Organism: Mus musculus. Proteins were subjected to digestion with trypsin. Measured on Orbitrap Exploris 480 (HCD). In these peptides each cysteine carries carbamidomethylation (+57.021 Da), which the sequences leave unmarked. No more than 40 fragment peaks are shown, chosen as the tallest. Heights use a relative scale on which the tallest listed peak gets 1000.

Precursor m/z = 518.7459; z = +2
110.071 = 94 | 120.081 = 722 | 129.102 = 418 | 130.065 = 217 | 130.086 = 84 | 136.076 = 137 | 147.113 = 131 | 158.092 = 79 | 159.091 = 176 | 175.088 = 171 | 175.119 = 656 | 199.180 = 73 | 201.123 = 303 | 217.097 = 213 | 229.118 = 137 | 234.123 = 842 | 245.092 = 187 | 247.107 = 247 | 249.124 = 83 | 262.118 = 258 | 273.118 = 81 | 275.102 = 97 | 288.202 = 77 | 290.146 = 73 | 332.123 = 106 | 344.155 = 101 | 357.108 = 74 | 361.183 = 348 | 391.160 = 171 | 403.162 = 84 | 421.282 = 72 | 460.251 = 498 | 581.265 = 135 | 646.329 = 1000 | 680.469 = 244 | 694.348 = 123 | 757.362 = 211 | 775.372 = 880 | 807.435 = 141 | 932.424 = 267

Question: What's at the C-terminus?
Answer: It is arginine (R).

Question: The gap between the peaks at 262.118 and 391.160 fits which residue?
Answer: Observed 129.042, residue mass 129.043, matched to glutamate (E).

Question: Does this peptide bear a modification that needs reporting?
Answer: No, none.

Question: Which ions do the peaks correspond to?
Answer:
m/z 175.119: y1 +R
m/z 290.146: y2 +D
m/z 361.183: y3 +A
m/z 460.251: y4 +V
m/z 646.329: y5 +W
m/z 775.372: y6 +E
m/z 262.118: b2 +NF
m/z 391.160: b3 +E
m/z 158.092: y1-NH3
m/z 273.118: y2-NH3
m/z 344.155: y3-NH3
m/z 757.362: y6-H2O
m/z 245.092: b2-NH3
m/z 234.123: a2
m/z 120.081: immonium F
m/z 159.091: immonium W

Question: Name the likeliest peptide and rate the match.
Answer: NFEWVADR - very strong, 99%

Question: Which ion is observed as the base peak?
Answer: Peak at m/z 646.329, assigned y5: the last 5 residues (WVADR), charge 1+.